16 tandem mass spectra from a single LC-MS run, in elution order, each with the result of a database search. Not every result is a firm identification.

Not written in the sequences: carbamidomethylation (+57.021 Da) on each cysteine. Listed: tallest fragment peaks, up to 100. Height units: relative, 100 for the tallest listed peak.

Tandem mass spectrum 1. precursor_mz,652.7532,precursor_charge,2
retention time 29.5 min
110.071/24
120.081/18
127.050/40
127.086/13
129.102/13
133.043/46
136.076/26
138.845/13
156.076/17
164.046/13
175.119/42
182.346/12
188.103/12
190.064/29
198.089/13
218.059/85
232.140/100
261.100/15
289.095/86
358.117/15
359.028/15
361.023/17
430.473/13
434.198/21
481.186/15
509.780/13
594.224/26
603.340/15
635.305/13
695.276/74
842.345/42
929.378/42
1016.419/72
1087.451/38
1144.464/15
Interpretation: CGASSFTCSN(+0.98)GR, very strong
Mods: deamidation on N10; Calculated monoisotopic mass: 1303.4921 Da; Neutral mass: 1303.492 Da
Interpreted peaks:
m/z 120.081: immonium F
m/z 133.043: a1
m/z 175.119: y1
m/z 190.064: a2
m/z 218.059: b2
m/z 232.140: y2
m/z 261.100: a3
m/z 289.095: b3
m/z 358.117: b4-H2O
m/z 434.198: y4
m/z 594.224: y5
m/z 695.276: y6
m/z 842.345: y7
m/z 929.378: y8
m/z 1016.419: y9
m/z 1087.451: y10
m/z 1144.464: y11

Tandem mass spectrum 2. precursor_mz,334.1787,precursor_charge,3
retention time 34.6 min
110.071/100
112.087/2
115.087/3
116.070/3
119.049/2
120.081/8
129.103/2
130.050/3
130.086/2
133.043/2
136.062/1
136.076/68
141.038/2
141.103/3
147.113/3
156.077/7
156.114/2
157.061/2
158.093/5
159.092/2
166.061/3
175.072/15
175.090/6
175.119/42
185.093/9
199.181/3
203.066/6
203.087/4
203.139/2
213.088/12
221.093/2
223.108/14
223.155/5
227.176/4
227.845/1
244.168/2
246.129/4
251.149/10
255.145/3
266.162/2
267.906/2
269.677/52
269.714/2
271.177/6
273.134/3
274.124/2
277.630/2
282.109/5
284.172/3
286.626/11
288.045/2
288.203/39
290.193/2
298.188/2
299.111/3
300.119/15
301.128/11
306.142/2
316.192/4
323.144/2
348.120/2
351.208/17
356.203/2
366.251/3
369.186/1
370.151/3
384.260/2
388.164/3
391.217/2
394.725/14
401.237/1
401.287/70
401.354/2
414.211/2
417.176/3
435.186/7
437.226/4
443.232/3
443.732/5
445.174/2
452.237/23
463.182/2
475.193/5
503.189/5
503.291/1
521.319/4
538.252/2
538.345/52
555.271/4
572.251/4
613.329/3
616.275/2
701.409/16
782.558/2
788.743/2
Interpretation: PDSYHLLR, very strong
Mods: none; Calculated monoisotopic mass: 999.5138 Da; Neutral mass: 999.514 Da
Interpreted peaks:
m/z 110.071: immonium H
m/z 112.087: immonium R-NH3
m/z 136.076: immonium Y
m/z 158.093: y1-NH3
m/z 175.072: int(DS-CO)
m/z 175.119: y1
m/z 185.093: a2
m/z 199.181: int(LL-CO)
m/z 203.066: int(DS)
m/z 213.088: b2
m/z 223.155: int(HL-CO)
m/z 227.176: int(LL)
m/z 251.149: int(HL)
m/z 269.677: y4²⁺
m/z 271.177: y2-NH3
m/z 273.134: int(YH-CO)
m/z 282.109: b3-H2O
m/z 288.203: y2
m/z 300.119: b3
m/z 301.128: int(YH)
m/z 351.208: y5²⁺
m/z 370.151: int(SYH-H2O)
m/z 384.260: y3-NH3
m/z 388.164: int(SYH)
m/z 394.725: y6²⁺
m/z 401.287: y3
m/z 414.211: int(YHL)
m/z 435.186: a4
m/z 443.232: y7-H2O²⁺
m/z 445.174: b4-H2O
m/z 452.237: y7²⁺
m/z 463.182: b4
m/z 503.189: int(DSYH)
m/z 521.319: y4-NH3
m/z 538.345: y4
m/z 701.409: y5

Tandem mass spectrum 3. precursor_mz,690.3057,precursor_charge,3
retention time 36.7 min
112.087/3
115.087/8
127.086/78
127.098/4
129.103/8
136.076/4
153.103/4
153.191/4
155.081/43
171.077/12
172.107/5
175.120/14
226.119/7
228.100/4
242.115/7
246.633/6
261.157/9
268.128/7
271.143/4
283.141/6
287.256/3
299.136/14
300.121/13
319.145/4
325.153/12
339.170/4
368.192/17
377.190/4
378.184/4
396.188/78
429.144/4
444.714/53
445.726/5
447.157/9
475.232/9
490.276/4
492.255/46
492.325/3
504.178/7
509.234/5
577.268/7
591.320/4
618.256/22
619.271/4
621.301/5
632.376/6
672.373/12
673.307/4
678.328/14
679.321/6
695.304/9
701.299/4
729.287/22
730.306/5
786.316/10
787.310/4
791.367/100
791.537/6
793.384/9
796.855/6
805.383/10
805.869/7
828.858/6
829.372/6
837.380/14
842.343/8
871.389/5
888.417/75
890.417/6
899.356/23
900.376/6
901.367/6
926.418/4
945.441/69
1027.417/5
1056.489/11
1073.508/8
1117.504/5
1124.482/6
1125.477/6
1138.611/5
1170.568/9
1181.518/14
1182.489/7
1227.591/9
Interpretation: GPP(+15.99)GAP(+15.99)GEM(+15.99)GPQGPP(+15.99)GEP(+15.99)GFR, moderate
Neutral mass: 2067.895 Da
Interpreted peaks:
m/z 112.087: immonium R-NH3
m/z 127.086: a2
m/z 155.081: b2
m/z 171.077: int(P(+15.99)G)
m/z 175.120: y1
m/z 226.119: int(PQ)
m/z 242.115: int(P(+15.99)GA)
m/z 246.633: y4²⁺
m/z 268.128: b3
m/z 283.141: int(GPQ)
m/z 299.136: int(GAP(+15.99)G)
m/z 300.121: int(P(+15.99)GE)
m/z 325.153: b4
m/z 339.170: int(PP(+15.99)GA)
m/z 368.192: a5
m/z 378.184: b5-H2O
m/z 396.188: b5
m/z 444.714: y8²⁺
m/z 447.157: int(P(+15.99)GEM(+15.99))
m/z 475.232: y4-NH3
m/z 492.255: y4
m/z 504.178: int(P(+15.99)GEM(+15.99)G)
m/z 509.234: b6
m/z 577.268: y11-NH3²⁺
m/z 621.301: y5
m/z 678.328: y6
m/z 695.304: b8
m/z 791.367: y7
m/z 828.858: y16-NH3²⁺
m/z 837.380: y16²⁺
m/z 842.343: b9
m/z 871.389: y8-NH3
m/z 888.417: y8
m/z 899.356: b10
m/z 945.441: y9
m/z 1056.489: y10-NH3
m/z 1073.508: y10
m/z 1124.482: b12
m/z 1125.477: b12 M+1
m/z 1170.568: y11
m/z 1227.591: y12

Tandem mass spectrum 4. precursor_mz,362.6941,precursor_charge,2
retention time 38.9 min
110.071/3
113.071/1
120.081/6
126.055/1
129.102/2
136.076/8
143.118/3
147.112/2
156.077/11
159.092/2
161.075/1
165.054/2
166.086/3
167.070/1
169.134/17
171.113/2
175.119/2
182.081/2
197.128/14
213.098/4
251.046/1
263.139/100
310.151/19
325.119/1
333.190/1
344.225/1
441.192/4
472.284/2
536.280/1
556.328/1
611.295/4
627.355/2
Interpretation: IGIMPGH, very strong
Mods: none; Calculated monoisotopic mass: 723.3738 Da; Neutral mass: 723.374 Da
Interpreted peaks:
m/z 110.071: immonium H
m/z 143.118: a2
m/z 156.077: y1
m/z 171.113: b2
m/z 213.098: y2
m/z 310.151: y3
m/z 441.192: y4
m/z 611.295: y6

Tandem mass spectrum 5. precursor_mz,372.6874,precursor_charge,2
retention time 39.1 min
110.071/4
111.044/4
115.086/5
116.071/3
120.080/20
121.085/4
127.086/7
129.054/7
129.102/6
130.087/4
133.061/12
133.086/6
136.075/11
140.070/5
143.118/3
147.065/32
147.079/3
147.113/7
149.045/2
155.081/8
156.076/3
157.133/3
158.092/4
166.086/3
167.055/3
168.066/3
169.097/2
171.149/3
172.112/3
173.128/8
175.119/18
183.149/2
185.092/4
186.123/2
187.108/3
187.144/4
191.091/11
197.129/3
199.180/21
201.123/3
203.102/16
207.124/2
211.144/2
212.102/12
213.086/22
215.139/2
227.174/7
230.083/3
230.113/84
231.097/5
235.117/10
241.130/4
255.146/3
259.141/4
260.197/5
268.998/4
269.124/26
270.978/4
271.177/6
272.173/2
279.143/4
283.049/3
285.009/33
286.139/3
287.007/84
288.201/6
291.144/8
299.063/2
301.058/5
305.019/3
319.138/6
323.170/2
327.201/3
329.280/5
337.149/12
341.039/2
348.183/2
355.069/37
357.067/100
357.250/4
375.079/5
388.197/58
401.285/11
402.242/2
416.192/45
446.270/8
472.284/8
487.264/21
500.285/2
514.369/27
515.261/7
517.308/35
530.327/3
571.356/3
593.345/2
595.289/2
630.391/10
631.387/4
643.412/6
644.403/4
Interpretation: TAGWNVP, moderate
Neutral mass: 743.360 Da
Interpreted peaks:
m/z 116.071: y1
m/z 155.081: b2-H2O
m/z 197.129: y2-H2O
m/z 212.102: b3-H2O
m/z 215.139: y2
m/z 230.113: b3
m/z 388.197: a4
m/z 416.192: b4
m/z 515.261: y4

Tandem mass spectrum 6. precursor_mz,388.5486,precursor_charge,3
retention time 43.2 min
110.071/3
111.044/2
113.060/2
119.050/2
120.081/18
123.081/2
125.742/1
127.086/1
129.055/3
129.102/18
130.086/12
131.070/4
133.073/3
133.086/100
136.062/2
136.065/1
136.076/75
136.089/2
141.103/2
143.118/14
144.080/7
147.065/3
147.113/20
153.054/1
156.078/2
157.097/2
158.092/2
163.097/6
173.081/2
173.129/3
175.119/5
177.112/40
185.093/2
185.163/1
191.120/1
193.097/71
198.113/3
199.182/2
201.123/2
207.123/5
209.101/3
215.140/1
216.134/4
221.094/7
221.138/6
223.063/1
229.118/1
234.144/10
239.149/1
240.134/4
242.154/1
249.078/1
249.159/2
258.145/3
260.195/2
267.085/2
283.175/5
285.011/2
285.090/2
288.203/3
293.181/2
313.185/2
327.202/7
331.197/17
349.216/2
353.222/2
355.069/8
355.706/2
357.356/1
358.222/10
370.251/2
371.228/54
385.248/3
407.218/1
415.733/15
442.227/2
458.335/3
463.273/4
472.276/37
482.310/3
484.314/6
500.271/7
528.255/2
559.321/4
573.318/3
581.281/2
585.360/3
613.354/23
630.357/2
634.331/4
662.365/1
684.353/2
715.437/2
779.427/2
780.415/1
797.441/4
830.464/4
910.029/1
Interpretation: GYLDK(+14.02)LEPSK, strong
Mods: methylation on K5; Calculated monoisotopic mass: 1162.6234 Da; Neutral mass: 1162.624 Da
Interpreted peaks:
m/z 129.102: y1-H2O
m/z 130.086: y1-NH3
m/z 136.076: immonium Y
m/z 147.113: y1
m/z 157.097: y3-H2O²⁺
m/z 193.097: a2
m/z 216.134: y2-H2O
m/z 221.094: b2
m/z 234.144: y2
m/z 313.185: y3-H2O
m/z 331.197: y3
m/z 349.216: y6-H2O²⁺
m/z 358.222: y6²⁺
m/z 371.228: int(LDK(+14.02))
m/z 407.218: y7-NH3²⁺
m/z 415.733: y7²⁺
m/z 442.227: y4-H2O
m/z 463.273: y8-H2O²⁺
m/z 472.276: y8²⁺
m/z 484.314: int(LDK(+14.02)L)
m/z 500.271: int(DK(+14.02)LE)
m/z 573.318: y5
m/z 715.437: y6
m/z 830.464: y7

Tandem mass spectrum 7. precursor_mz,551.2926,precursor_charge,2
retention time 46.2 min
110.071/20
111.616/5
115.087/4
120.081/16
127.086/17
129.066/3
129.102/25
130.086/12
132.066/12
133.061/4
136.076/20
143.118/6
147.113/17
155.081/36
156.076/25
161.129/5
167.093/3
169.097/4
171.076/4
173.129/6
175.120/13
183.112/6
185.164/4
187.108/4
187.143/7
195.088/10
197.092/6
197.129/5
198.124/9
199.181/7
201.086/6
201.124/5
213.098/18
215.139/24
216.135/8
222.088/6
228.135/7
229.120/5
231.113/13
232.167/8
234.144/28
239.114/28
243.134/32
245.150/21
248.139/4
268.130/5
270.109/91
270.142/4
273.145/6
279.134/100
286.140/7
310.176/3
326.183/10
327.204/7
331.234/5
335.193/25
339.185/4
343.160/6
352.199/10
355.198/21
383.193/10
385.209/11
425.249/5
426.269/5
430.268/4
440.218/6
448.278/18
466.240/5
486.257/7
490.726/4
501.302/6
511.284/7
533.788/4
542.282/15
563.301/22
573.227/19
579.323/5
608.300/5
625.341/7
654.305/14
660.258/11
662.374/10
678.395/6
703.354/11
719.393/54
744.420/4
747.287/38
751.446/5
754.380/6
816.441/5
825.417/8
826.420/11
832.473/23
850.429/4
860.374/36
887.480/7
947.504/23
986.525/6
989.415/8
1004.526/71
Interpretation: PGDLGVDLTSK, very strong
Mods: none; Calculated monoisotopic mass: 1100.5714 Da; Neutral mass: 1100.571 Da
Interpreted peaks:
m/z 127.086: a2
m/z 129.102: y1-H2O
m/z 130.086: y1-NH3
m/z 147.113: y1
m/z 155.081: b2
m/z 216.135: y2-H2O
m/z 234.144: y2
m/z 270.109: b3
m/z 273.145: y5-H2O²⁺
m/z 286.140: int(GDL)
m/z 335.193: y3
m/z 343.160: int(GDLG)
m/z 355.198: a4
m/z 383.193: b4
m/z 385.209: int(DLGV)
m/z 430.268: y4-H2O
m/z 440.218: b5
m/z 448.278: y4
m/z 542.282: parent-H2O²⁺
m/z 563.301: y5
m/z 654.305: b7
m/z 662.374: y6
m/z 719.393: y7
m/z 832.473: y8
m/z 850.429: b9-H2O
m/z 947.504: y9
m/z 986.525: y10-H2O
m/z 1004.526: y10

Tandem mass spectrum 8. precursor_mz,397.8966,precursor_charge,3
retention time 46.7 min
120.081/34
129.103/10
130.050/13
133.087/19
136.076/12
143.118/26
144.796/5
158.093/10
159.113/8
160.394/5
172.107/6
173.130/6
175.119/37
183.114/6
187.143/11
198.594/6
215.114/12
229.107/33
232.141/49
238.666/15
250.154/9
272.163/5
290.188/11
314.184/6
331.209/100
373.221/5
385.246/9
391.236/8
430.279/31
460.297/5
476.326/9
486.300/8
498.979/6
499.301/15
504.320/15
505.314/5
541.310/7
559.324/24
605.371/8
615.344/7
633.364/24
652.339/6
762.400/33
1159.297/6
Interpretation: FK(+14.02)TIEEVVGR, strong
Mods: methylation on K2; Calculated monoisotopic mass: 1190.6659 Da; Neutral mass: 1190.668 Da
Interpreted peaks:
m/z 120.081: immonium F
m/z 158.093: y1-NH3
m/z 175.119: y1
m/z 215.114: y2-NH3
m/z 232.141: y2
m/z 290.188: b2
m/z 314.184: y3-NH3
m/z 331.209: y3
m/z 373.221: b3-H2O
m/z 391.236: b3
m/z 430.279: y4
m/z 476.326: a4
m/z 504.320: b4
m/z 541.310: y5-H2O
m/z 559.324: y5
m/z 605.371: a5
m/z 633.364: b5
m/z 762.400: b6

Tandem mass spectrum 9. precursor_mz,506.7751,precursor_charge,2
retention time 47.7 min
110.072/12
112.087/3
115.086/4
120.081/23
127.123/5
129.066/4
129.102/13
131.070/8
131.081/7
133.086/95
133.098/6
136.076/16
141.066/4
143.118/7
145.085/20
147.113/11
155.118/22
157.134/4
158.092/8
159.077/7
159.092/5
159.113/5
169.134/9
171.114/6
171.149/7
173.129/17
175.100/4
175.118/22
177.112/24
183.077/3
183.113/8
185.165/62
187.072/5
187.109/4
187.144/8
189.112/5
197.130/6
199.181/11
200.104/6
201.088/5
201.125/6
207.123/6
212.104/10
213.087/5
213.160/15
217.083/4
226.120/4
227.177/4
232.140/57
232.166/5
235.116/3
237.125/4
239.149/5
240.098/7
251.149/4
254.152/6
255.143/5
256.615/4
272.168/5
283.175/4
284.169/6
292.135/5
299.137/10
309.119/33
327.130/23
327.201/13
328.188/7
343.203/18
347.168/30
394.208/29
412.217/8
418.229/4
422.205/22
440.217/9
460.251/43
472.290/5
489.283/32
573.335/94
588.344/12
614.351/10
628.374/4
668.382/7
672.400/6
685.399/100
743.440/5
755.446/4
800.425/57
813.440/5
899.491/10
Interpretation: EGAS(-18.01)ILLDGR, strong
Mods: dehydration on S4; Calculated monoisotopic mass: 1011.5349 Da; Neutral mass: 1011.536 Da
Interpreted peaks:
m/z 112.087: immonium R-NH3
m/z 158.092: y1-NH3
m/z 159.077: a2
m/z 175.118: y1
m/z 187.072: b2
m/z 232.140: y2
m/z 240.098: b3-H2O
m/z 254.152: int(AS(-18.01)I)
m/z 299.137: a4
m/z 309.119: b4-H2O
m/z 327.130: b4
m/z 347.168: y3
m/z 412.217: a5
m/z 422.205: b5-H2O
m/z 440.217: b5
m/z 460.251: y4
m/z 573.335: y5
m/z 755.446: y7

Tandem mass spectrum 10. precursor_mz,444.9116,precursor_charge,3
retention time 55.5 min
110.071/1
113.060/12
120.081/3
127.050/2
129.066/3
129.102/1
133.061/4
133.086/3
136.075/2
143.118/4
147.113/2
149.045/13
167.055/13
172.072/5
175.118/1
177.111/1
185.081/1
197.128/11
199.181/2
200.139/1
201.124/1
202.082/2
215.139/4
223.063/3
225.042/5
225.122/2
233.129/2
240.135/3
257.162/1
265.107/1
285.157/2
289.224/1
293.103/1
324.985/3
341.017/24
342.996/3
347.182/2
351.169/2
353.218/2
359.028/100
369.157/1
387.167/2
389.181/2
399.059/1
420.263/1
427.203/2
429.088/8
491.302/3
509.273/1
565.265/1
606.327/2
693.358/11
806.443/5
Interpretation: EIGNIISDAMK(+14.02)K, weak
Neutral mass: 1331.713 Da
Interpreted peaks:
m/z 129.102: y1-H2O
m/z 147.113: y1
m/z 215.139: a2
m/z 225.122: b2-H2O
m/z 289.224: y2
m/z 347.182: y6²⁺
m/z 420.263: y3
m/z 491.302: y4
m/z 509.273: b5-H2O
m/z 606.327: y5
m/z 693.358: y6
m/z 806.443: y7

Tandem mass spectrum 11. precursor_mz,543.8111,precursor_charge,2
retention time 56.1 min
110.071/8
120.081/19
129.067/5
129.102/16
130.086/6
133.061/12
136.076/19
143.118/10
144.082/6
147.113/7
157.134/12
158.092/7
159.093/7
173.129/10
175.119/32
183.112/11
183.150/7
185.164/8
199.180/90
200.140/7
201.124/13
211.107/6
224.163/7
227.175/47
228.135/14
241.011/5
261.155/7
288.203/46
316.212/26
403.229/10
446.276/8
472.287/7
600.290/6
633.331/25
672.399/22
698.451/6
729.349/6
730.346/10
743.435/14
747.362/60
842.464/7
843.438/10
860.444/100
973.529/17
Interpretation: LLLNTEDLR, very strong
Mods: none; Calculated monoisotopic mass: 1085.6081 Da; Neutral mass: 1085.608 Da
Interpreted peaks:
m/z 158.092: y1-NH3
m/z 175.119: y1
m/z 199.180: a2
m/z 200.140: int(LN-CO)
m/z 227.175: b2
m/z 228.135: int(LN)
m/z 288.203: y2
m/z 403.229: y3
m/z 729.349: y6-H2O
m/z 747.362: y6
m/z 860.444: y7
m/z 973.529: y8

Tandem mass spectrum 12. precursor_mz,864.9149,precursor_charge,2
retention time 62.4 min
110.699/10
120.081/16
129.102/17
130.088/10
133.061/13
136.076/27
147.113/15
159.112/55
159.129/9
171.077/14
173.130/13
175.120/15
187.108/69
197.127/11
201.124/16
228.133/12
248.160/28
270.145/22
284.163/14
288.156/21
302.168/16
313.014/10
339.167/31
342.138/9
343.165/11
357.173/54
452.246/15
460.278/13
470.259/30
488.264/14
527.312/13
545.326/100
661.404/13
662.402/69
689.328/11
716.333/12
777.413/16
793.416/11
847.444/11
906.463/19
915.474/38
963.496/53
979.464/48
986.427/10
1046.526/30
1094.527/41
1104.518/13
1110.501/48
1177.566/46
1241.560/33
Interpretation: SVTSLM(+15.99)MGETMPSITK, moderate; SVTSLMM(+15.99)GETMPSITK, very weak
The site of the modification is ambiguous.
Neutral mass: 1727.815 Da
Interpreted peaks, assuming the first:
m/z 129.102: y1-H2O
m/z 130.088: y1-NH3
m/z 147.113: y1
m/z 159.112: a2
m/z 173.130: int(VT-CO)
m/z 187.108: b2
m/z 201.124: int(VT)
m/z 248.160: y2
m/z 270.145: b3-H2O
m/z 288.156: b3
m/z 357.173: b4-H2O
m/z 460.278: a5
m/z 470.259: b5-H2O
m/z 488.264: b5
m/z 527.312: y5-H2O
m/z 545.326: y5
m/z 777.413: y7
m/z 906.463: y8
m/z 963.496: y9
m/z 1094.527: y10
m/z 1177.566: y11-CH4SO
m/z 1241.560: y11

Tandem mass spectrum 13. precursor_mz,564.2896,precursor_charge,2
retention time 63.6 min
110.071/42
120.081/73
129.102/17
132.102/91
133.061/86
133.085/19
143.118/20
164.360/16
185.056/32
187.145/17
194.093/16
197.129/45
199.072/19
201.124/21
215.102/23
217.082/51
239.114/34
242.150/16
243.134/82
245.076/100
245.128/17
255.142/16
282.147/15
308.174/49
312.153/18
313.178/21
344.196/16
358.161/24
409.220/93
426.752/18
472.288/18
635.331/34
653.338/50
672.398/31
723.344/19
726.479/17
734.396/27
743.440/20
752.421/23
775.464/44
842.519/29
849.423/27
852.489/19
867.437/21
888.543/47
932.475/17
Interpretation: LGHTPFVDEL, very strong
Mods: none; Calculated monoisotopic mass: 1126.5659 Da; Neutral mass: 1126.565 Da
Interpreted peaks:
m/z 110.071: immonium H
m/z 120.081: immonium F
m/z 132.102: y1
m/z 143.118: a2
m/z 215.102: int(VD)
m/z 217.082: int(DE-CO)
m/z 239.114: int(HT)
m/z 243.134: y2-H2O
m/z 245.076: int(DE)
m/z 245.128: int(PF)
m/z 308.174: b3
m/z 344.196: int(PFV)
m/z 358.161: y3-H2O
m/z 409.220: b4
m/z 635.331: b6-H2O
m/z 653.338: b6
m/z 734.396: b7-H2O
m/z 752.421: b7
m/z 849.423: b8-H2O
m/z 867.437: b8

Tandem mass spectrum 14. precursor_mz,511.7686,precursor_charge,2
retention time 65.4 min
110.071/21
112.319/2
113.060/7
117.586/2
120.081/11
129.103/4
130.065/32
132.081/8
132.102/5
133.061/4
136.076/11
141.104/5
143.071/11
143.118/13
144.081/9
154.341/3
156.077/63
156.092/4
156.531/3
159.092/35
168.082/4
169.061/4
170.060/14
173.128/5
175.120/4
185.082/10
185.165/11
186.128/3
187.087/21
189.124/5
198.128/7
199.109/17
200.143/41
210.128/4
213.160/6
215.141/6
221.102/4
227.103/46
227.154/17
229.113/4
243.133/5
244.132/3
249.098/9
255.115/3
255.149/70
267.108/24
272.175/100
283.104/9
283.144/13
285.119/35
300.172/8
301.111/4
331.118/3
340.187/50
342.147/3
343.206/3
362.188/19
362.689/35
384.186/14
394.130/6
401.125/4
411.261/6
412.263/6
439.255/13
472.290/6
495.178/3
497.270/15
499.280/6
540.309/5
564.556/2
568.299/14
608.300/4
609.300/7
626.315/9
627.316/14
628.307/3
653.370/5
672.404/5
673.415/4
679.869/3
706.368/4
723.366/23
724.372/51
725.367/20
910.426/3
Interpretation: WLPELVEH, very strong
Mods: none; Calculated monoisotopic mass: 1021.5233 Da; Neutral mass: 1021.523 Da
Interpreted peaks:
m/z 110.071: immonium H
m/z 156.077: y1
m/z 159.092: immonium W
m/z 267.108: y2-H2O
m/z 272.175: a2
m/z 285.119: y2
m/z 300.172: b2
m/z 340.187: int(LPE)
m/z 362.188: y6²⁺
m/z 384.186: y3
m/z 439.255: int(PELV)
m/z 497.270: y4
m/z 568.299: int(PELVE)
m/z 608.300: y5-H2O
m/z 626.315: y5
m/z 723.366: y6

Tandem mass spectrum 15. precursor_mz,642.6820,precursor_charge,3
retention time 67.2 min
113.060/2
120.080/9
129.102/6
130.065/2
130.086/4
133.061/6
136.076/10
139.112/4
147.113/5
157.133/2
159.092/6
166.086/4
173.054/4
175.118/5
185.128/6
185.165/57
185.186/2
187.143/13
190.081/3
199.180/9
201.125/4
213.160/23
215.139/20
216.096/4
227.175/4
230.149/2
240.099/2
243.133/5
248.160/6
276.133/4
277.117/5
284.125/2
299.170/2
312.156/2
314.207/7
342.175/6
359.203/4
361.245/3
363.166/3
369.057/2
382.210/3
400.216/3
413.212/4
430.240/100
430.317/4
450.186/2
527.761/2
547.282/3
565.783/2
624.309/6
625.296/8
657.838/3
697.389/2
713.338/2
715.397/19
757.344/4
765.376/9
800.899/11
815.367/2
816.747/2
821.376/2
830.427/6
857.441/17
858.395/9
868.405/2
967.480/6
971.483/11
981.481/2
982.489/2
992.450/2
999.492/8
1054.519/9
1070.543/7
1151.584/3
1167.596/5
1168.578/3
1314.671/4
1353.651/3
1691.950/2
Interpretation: VILASQFLSHDPEQLTK, very strong
Mods: none; Calculated monoisotopic mass: 1925.0258 Da; Neutral mass: 1925.024 Da
Interpreted peaks:
m/z 120.080: immonium F
m/z 129.102: y1-H2O
m/z 130.086: y1-NH3
m/z 147.113: y1
m/z 185.165: a2
m/z 213.160: b2
m/z 230.149: y2-H2O
m/z 248.160: y2
m/z 361.245: y3
m/z 363.166: int(SQF)
m/z 400.216: int(LASQ)
m/z 527.761: y9²⁺
m/z 657.838: y11²⁺
m/z 697.389: y6-H2O
m/z 715.397: y6
m/z 765.376: y13²⁺
m/z 800.899: y14²⁺
m/z 830.427: y7
m/z 857.441: y15²⁺
m/z 967.480: y8
m/z 1054.519: y9
m/z 1167.596: y10
m/z 1314.671: y11

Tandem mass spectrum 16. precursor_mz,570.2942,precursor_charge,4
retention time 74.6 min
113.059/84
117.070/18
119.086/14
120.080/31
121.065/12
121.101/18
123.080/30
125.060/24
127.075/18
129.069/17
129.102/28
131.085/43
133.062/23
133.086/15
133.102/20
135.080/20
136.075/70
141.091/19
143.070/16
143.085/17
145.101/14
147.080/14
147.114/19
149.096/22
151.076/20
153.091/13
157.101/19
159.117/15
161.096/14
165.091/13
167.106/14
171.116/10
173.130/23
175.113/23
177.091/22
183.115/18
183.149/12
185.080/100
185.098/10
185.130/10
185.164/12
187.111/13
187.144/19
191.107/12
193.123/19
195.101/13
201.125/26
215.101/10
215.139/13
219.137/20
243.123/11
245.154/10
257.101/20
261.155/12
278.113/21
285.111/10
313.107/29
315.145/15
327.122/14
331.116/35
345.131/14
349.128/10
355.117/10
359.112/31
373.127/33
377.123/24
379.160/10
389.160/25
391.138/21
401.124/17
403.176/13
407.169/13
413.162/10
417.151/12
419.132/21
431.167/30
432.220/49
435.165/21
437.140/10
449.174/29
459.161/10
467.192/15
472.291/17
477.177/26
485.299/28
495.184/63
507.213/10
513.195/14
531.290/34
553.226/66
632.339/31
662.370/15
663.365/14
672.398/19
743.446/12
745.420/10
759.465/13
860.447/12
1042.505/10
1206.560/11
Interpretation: YNTIDDLKDQIVDLTVGNNK, strong
Mods: none; Calculated monoisotopic mass: 2277.1489 Da; Neutral mass: 2277.148 Da
Interpreted peaks:
m/z 129.102: y1-H2O
m/z 136.075: immonium Y
m/z 147.114: y1
m/z 261.155: y2
m/z 278.113: b2
m/z 379.160: b3
m/z 432.220: y4
m/z 531.290: y5
m/z 632.339: y6
m/z 745.420: y7
m/z 860.447: y8
m/z 1206.560: b10

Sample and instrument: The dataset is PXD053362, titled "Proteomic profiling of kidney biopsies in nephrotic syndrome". The sample analysed here came from Homo sapiens. Sample details: material: laser-microdissected kidney biopsy tissue (FFPE); clinical group: idiopathic nephrotic syndrome. Digestion enzyme: trypsin. Mass spectrometer: Orbitrap Exploris 480. Fragmentation method: HCD.